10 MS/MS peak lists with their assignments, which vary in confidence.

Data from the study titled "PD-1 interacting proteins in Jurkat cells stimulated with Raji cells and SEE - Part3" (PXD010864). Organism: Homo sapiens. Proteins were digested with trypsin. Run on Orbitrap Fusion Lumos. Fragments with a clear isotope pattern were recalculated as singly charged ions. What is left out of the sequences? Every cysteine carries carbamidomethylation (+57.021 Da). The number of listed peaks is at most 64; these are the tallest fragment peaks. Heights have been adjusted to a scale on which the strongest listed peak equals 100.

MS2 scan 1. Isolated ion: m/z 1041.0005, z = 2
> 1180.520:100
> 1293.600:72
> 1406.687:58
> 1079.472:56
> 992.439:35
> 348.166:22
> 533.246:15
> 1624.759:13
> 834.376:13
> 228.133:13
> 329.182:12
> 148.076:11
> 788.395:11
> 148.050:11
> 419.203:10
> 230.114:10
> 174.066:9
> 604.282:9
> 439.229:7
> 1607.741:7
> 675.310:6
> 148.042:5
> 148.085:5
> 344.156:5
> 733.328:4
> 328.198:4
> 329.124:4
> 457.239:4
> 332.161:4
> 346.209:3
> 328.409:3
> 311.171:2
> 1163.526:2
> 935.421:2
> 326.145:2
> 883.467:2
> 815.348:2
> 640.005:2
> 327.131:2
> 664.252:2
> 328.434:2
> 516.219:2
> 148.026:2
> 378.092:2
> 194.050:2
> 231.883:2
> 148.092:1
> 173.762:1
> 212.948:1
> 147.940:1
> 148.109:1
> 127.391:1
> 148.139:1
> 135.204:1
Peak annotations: -
Ranking: not identified
Observed mass: 2079.986 Da

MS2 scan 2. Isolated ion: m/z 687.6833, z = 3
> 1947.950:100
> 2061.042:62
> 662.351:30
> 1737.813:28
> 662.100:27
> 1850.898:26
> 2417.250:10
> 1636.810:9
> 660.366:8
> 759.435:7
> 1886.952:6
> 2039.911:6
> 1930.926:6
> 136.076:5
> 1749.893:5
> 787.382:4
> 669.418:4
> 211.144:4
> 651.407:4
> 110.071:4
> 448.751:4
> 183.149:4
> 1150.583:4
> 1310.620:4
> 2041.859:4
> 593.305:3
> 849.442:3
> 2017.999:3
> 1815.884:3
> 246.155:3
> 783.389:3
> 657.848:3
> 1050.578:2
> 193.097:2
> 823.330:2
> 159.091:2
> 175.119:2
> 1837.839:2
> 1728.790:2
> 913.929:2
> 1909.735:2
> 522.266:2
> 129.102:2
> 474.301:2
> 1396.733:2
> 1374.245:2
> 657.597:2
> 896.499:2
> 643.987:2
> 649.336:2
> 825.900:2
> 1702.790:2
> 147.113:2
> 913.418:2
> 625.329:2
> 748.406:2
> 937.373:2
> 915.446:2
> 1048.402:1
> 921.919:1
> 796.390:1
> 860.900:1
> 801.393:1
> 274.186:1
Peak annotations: 175.119 is y1 +R, 246.155 is y2 +A, 522.266 is y4 +FE, 593.305 is y5 +A, 787.382 is y7 +GH, 915.446 is y8 +Q, 825.900 is y14(2+), 1737.813 is y15 +S, 1850.898 is y16 +L, 1947.950 is y17 +P, 211.144 is b2 +IP, 1815.884 is b16, 860.900 is y15-NH3(2+), 1930.926 is y17-NH3, 183.149 is a2, 2061.042 is parent, 110.071 is imm H
Ranking:
* IPLSQEEITLQGHAFEAR with a sodium ion in place of a proton (+21.982 Da) (unlocalised): 0.90
From protein: Methylcrotonoyl-CoA carboxylase subunit alpha, mitochondrial (MCCC1, Q96RQ3); Residues: 368-385; Observed mass: 2060.028 Da

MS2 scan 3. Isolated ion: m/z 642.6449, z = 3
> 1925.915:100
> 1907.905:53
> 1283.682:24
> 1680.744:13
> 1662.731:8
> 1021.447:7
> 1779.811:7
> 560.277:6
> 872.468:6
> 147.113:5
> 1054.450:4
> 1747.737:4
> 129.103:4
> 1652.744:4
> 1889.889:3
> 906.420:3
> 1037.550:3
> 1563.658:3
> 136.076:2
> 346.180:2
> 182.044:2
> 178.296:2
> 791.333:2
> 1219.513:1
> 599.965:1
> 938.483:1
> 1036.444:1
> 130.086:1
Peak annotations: 147.113 is y1 +K, 872.468 is y8, 1054.450 is b9, 791.333 is b14(2+), 1680.744 is b15 +V, 1779.811 is b16 +V, 129.103 is y1-H2O, 130.086 is y1-NH3, 1036.444 is b9-H2O, 1563.658 is b14-H2O, 1662.731 is b15-H2O, 1652.744 is a15, 1925.915 is parent
Ranking:
* EGMQLISEKPETEAVVK with a calcium ion in place of two protons (+37.947 Da); the site is not settled: 0.40
Observed mass: 1924.913 Da

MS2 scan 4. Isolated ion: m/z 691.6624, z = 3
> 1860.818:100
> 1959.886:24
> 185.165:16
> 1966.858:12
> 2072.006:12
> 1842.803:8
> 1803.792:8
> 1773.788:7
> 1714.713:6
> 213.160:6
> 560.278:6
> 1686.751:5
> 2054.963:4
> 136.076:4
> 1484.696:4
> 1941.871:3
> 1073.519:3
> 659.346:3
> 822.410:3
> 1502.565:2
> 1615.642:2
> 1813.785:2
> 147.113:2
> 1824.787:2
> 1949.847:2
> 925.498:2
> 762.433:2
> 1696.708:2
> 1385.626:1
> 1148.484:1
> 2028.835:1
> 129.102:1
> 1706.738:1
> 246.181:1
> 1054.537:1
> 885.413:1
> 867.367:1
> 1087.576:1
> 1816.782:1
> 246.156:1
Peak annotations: 147.113 is y1 +K, 246.181 is y2 +V, 762.433 is y7, 925.498 is y8 +Y, 1054.537 is y9 +E, 1385.626 is y12 +GHD(na), 1484.696 is y13 +V, 1686.751 is y15 +SD, 1773.788 is y16 +S, 1860.818 is y17 +S, 1959.886 is y18 +V, 213.160 is b2 +IV, 1148.484 is b11, 1714.713 is b16, 129.102 is y1-H2O, 1842.803 is y17-H2O, 1941.871 is y18-H2O, 1696.708 is b16-H2O, 185.165 is a2, 136.076 is imm Y
Ranking:
* IVSSSDVGHDEYSTQSLVK + a sodium ion in place of a proton (+21.982 Da) (site open): 0.90
From protein: Spectrin beta chain, non-erythrocytic 1 (SPTBN1, Q01082); Residues: 766-784; Observed mass: 2071.965 Da

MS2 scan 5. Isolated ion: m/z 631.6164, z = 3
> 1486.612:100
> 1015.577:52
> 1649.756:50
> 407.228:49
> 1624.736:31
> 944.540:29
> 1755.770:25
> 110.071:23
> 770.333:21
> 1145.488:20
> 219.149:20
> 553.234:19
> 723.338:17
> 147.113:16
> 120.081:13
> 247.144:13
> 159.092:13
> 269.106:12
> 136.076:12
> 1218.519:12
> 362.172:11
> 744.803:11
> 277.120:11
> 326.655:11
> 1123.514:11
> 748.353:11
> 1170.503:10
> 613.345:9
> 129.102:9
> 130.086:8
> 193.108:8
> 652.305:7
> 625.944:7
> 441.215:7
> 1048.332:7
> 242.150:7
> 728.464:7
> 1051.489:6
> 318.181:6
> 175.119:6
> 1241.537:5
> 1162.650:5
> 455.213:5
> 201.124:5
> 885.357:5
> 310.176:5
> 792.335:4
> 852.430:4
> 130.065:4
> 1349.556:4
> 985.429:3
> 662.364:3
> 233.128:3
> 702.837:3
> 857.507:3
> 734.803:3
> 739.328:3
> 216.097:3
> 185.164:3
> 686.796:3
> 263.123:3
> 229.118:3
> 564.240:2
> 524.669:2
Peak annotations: 147.113 is y1 +K, 310.176 is y2 +Y, 407.228 is y3 +P, 770.333 is y6 +PE(na)D, 885.357 is y7 +D, 1170.503 is y9 +WV, 1241.537 is y10 +A, 1624.736 is y13 +FHV, 1755.770 is y14 +M, 269.106 is b2 +HM, 553.234 is b4 +FH, 277.120 is b4(2+), 652.305 is b5 +V, 326.655 is b5(2+), 723.338 is b6 +A, 362.172 is b6(2+), 455.213 is b7(2+) +W, 1123.514 is b9 +VD, 1486.612 is b12 +PE(na)D, 792.335 is b13(2+) +P, 129.102 is y1-H2O, 130.086 is y1-NH3, 734.803 is b12-H2O(2+), 625.944 is parent-NH3(3+), 110.071 is imm H, 120.081 is imm F, 136.076 is imm Y, 159.092 is imm W
Ranking:
* HMFHVAWVDPEDPYK with a sodium ion in place of a proton (+21.982 Da); the site is not settled: 0.90
From protein: Acetyl-CoA carboxylase 1 (ACACA, Q13085); Residues: 1732-1746; Observed mass: 1891.827 Da

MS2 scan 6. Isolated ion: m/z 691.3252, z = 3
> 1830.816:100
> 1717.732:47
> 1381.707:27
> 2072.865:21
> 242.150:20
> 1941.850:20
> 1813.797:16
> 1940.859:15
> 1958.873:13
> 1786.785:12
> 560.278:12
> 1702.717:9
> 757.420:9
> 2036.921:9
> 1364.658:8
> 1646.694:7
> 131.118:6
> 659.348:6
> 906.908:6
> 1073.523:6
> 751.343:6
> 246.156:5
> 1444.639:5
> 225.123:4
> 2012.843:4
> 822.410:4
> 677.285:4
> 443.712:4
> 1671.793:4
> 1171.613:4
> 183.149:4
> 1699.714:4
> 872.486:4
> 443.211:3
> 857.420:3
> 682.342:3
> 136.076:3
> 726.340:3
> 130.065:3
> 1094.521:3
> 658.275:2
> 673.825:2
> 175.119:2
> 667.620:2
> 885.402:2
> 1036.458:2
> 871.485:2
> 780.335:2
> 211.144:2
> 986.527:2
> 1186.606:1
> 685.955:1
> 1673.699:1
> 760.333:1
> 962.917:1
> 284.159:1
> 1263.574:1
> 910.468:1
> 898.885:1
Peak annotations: 757.420 is y7, 1444.639 is y12, 780.335 is y13(2+) +D, 1646.694 is y14 +S, 1717.732 is y15 +A, 1830.816 is y16 +I, 1958.873 is y17 +Q, 242.150 is b2 +LQ, 658.275 is b11(2+), 1699.714 is y15-H2O, 1813.797 is y16-NH3, 906.908 is y16-H2O(2+), 1940.859 is y17-H2O, 1941.850 is y17-NH3, 225.123 is b2-NH3, 136.076 is imm Y
Ranking:
* LQIASDENYKDPTNLQGK with a calcium ion in place of two protons (+37.947 Da) (unlocalised): 0.40
Observed mass: 2070.954 Da

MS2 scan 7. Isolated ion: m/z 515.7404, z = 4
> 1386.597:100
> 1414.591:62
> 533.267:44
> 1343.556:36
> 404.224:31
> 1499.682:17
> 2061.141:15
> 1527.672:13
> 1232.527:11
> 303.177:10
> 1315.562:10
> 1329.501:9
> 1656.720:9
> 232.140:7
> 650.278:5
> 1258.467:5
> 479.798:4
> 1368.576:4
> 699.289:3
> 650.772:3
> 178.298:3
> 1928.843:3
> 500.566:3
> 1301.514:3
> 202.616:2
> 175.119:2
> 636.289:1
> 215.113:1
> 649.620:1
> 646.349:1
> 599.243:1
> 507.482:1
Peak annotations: 175.119 is y1 +R, 232.140 is y2 +G, 303.177 is y3 +A, 404.224 is y4 +T, 202.616 is y4(2+), 533.267 is y5 +E, 646.349 is y6 +I, 1343.556 is b10, 1414.591 is b11 +A, 1527.672 is b12 +I, 1656.720 is b13 +E, 215.113 is y2-NH3, 1386.597 is y12-H2O, 1499.682 is y13-H2O, 1928.843 is y16-H2O, 1315.562 is a10
Ranking:
* IDQWLEQYTQAIETAGR plus a calcium ion in place of two protons (+37.947 Da), site not determined: 0.40
Observed mass: 2058.932 Da

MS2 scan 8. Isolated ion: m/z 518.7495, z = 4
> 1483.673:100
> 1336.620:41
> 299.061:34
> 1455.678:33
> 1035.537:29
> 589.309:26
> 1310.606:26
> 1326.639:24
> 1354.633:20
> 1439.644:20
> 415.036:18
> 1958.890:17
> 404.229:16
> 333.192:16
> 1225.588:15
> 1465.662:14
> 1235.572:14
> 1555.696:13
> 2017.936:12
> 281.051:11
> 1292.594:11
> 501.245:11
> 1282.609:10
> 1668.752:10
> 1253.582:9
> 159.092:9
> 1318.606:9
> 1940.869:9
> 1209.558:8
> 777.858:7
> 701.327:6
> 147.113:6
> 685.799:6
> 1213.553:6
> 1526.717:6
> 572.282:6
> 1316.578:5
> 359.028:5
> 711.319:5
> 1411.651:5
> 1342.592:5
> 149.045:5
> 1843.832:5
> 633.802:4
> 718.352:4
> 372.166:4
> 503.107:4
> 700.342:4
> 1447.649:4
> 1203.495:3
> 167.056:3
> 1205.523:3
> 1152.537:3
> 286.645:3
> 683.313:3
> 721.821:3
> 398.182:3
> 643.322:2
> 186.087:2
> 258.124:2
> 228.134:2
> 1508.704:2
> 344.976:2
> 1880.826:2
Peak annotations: -
Ranking: unassigned
Observed mass: 2070.969 Da

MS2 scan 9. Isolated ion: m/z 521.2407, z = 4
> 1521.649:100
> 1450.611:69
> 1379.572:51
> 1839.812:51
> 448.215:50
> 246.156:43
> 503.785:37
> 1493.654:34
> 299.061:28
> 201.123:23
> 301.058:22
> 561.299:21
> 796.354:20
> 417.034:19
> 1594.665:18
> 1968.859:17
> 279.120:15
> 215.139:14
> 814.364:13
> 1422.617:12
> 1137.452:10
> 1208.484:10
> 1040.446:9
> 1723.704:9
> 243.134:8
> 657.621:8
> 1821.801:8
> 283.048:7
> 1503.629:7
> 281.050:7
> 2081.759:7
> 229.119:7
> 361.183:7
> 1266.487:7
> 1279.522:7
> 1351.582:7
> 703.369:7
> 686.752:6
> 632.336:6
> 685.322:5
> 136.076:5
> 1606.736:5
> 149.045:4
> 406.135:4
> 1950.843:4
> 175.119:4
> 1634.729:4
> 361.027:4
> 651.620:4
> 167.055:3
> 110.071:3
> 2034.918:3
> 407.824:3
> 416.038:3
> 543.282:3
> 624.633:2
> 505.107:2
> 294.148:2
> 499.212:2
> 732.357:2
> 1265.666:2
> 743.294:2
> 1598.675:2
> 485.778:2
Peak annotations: 175.119 is y1 +R, 246.156 is y2 +A, 361.183 is y3 +D, 448.215 is y4 +S, 561.299 is y5 +L, 632.336 is y6 +A, 703.369 is y7 +A, 1598.675 is y15, 1839.812 is y18 +AAV, 1968.859 is y19 +E, 243.134 is b2 +LE, 1379.572 is b13, 1450.611 is b14 +A, 1521.649 is b15 +A, 1634.729 is b16 +L, 1821.801 is y18-H2O, 1950.843 is y19-H2O, 1503.629 is b15-H2O, 215.139 is a2, 1351.582 is a13, 1422.617 is a14, 1493.654 is a15, 1606.736 is a16, 201.123 is int(LS)
Ranking:
* LEAAVAQSEQQGEAALSDAR, carrying a calcium ion in place of two protons (+37.947 Da) at an undetermined site: 0.90
Observed mass: 2080.934 Da

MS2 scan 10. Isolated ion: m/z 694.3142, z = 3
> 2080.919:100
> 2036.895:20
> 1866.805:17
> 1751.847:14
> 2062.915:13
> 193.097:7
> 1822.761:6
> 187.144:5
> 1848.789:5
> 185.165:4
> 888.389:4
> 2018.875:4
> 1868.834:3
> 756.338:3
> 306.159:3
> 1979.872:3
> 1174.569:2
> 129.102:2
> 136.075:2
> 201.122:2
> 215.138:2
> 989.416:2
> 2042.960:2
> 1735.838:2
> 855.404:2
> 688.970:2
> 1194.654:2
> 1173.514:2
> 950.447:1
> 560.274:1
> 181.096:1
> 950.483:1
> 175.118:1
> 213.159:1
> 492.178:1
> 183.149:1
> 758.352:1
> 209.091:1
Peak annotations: 175.118 is y1 +R, 306.159 is y2 +M, 1866.805 is y15, 1979.872 is y16 +L, 215.138 is b2 +TL, 888.389 is b15(2+), 1848.789 is y15-H2O, 187.144 is a2, 2080.919 is parent
Ranking:
* TLEEEAKTHEAQIQEMR, carrying a calcium ion in place of two protons (+37.947 Da) at an undetermined site: 0.40
Observed mass: 2079.921 Da